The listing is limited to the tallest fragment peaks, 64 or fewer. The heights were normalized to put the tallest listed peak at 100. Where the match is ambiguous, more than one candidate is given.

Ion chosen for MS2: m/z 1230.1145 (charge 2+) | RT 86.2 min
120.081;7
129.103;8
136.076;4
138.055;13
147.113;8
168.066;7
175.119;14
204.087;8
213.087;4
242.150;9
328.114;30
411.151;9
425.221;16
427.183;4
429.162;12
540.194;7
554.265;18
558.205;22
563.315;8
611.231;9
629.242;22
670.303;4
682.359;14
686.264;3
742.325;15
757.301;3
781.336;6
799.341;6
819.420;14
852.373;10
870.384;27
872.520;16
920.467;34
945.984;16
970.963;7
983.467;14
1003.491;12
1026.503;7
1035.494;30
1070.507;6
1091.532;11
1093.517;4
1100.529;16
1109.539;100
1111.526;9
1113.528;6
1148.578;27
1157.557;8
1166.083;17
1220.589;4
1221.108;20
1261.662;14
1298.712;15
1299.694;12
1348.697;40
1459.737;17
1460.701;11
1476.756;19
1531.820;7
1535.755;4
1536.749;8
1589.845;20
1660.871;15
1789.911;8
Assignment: GALPDDTEALQSLIDTHKEFMK
Probability correct: 99%
Mods: none
Monoisotopic mass: 2458.2050 Da
Share of listed intensity explained: 77%
Bonds covered: 19 of 21
Source protein: Microtubule-actin cross-linking factor 1, isoforms 6/7 (MACF1, O94854)
Precursor neutral mass: 2458.214 Da
Stretches of unproven order: G1-A2, P4-D5
Annotated peaks: {"120.081": "imm F", "129.103": "y1-18", "147.113": "y1", "213.087": "int PD", "242.150": "b3", "328.114": "int PDD", "425.221": "y3", "429.162": "int PDDT", "554.265": "y4", "558.205": "int PDDTE", "629.242": "int PDDTEA", "670.303": "b7", "682.359": "y5", "781.336": "b8-18", "799.341": "b8", "819.420": "y6", "852.373": "b9-18", "870.384": "b9", "920.467": "y7", "945.984": "y16^2", "983.467": "b10", "1003.491": "y17^2", "1035.494": "y8", "1091.532": "b20^2", "1093.517": "b11-18", "1100.529": "y19-18^2", "1109.539": "y19^2", "1111.526": "b11", "1148.578": "y9", "1157.557": "y20-17^2", "1166.083": "y20^2", "1221.108": "precursor-18^2", "1261.662": "y10", "1348.697": "y11", "1459.737": "y12-17", "1476.756": "y12", "1589.845": "y13", "1660.871": "y14", "1789.911": "y15"}

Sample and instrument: Sample organism: Homo sapiens. Recorded for this sample: material: bladder tissue; method: LC-MS/MS, Q Exactive HF. Protease: trypsin. Fragmented by HCD.